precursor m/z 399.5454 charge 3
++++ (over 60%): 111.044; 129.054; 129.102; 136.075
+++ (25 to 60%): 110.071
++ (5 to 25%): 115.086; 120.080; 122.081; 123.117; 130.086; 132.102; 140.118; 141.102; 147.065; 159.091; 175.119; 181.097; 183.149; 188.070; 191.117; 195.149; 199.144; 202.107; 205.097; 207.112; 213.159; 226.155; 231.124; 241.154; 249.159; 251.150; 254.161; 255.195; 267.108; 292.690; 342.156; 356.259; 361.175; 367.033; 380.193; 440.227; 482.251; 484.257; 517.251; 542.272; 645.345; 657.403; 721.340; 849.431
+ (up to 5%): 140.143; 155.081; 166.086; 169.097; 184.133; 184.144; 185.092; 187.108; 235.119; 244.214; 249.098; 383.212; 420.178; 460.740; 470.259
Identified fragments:
| m/z | ion |
|---|---|
| 205.097 | y1 +W |
| 342.156 | y2 +H |
| 721.340 | y5 +HLE |
| 361.175 | y5++ |
| 849.431 | y6 +K |
| 460.740 | y7++ +A |
| 542.272 | y8++ +Y |
| 249.159 | a2 |
| 380.193 | HLE internal |
| 517.251 | HLEH internal |
| 110.071 | Imm-H |
| 136.075 | Imm-Y |
| 159.091 | Imm-W |
Shortlist: {"IYAKHLEHW": "99%"}
PTMs: none
Molecular formula: C58H81N15O13
Calculated mass: 1195.6138 Da
Explained intensity: 24%
Cleavages seen: 6 of 8
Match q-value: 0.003
Neutral mass: 1195.614 Da
Order taken from the database: H5-E7

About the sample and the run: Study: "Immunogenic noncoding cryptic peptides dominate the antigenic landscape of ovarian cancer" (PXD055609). The material is from Homo sapiens. Conditions of this sample: clinical group: metastatic ovarian cancer; extract: HLA class I immunopeptidome. Proteolytic digestion was not part of the sample preparation. Precursors were fragmented using HCD; instrument: Orbitrap Eclipse.